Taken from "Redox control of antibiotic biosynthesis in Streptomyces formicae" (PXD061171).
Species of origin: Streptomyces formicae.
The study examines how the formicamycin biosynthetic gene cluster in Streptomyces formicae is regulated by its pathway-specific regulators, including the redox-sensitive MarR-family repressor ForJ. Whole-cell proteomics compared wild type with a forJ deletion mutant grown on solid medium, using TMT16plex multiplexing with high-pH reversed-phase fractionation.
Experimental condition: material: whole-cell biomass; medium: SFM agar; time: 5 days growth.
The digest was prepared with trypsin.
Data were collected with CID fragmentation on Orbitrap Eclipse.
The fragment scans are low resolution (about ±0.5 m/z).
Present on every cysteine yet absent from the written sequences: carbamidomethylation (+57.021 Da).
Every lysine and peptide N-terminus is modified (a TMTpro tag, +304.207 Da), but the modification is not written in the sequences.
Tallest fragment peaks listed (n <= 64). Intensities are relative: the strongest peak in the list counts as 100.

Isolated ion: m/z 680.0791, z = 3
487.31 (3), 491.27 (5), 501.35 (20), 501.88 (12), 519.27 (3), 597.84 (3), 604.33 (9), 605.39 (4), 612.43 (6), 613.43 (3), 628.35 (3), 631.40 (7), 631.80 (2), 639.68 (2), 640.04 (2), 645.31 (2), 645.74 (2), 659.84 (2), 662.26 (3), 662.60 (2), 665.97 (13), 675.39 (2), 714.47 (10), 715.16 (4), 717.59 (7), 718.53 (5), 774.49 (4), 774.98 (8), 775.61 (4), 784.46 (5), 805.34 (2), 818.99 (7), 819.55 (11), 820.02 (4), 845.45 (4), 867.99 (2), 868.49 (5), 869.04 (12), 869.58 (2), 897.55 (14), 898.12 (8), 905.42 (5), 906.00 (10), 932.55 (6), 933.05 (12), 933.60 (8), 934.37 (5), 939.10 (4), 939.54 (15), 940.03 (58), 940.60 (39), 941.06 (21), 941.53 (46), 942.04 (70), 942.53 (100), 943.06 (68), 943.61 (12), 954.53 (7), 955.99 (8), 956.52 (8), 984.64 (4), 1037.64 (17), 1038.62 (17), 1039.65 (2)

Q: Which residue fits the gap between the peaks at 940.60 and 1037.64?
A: Observed 97.04, residue mass 97.05, matched to proline (P).

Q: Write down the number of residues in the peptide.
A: Residues: 16.

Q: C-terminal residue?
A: Arginine, R.

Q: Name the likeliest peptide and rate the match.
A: WLLQRPGVTAPIVGAR 99%

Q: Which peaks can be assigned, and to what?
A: 612.43 y6, 784.46 y8 +TA, 940.60 y10 +GV, 1037.64 y11 +P, 491.27 b1 +W, 604.33 b2 +L, 717.59 b3 +L, 845.45 b4 +Q, 501.35 b5++ +R, 933.05 b15++, 605.39 b2 M+1, 613.43 y6 M+1

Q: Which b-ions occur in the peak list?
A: b1, b2, b3, b4, b5 and b15.